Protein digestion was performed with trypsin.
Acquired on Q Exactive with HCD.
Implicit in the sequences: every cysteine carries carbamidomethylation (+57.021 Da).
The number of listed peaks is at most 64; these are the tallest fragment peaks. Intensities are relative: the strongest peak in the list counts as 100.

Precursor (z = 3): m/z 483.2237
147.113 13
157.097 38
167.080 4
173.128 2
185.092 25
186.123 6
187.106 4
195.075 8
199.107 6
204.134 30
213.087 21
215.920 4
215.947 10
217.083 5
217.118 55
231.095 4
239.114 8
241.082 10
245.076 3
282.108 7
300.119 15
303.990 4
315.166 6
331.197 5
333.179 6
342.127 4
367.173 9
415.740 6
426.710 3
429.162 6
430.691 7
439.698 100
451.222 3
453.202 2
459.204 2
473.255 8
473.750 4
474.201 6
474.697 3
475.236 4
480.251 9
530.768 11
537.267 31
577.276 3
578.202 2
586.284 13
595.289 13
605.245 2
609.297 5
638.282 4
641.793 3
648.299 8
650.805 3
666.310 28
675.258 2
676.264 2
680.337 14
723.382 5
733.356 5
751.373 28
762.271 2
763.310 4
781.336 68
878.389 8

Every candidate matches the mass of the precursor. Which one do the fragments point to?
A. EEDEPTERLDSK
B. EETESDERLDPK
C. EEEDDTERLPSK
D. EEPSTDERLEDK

C. Matched b and y fragment ions: 3 for A, 3 for B, 6 for C and 2 for D.

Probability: 99%
Fragment matches: 147.113 y1, 157.097 y3-H2O++, 217.118 y2-NH3, 231.095 a2, 241.082 b2-H2O, 331.197 y3, 415.740 y7++, 473.255 y8++, 530.768 y9++, 586.284 y10-H2O++, 595.289 y10++, 650.805 y11-H2O++
Another precursor seems to contribute: SPDEGFEGK [z=2] - 185.092 b2, 204.134 y2, 300.119 b3, 333.179 y3, 429.162 b4, 537.267 y5, 666.310 y6, 781.336 y7, 878.389 y8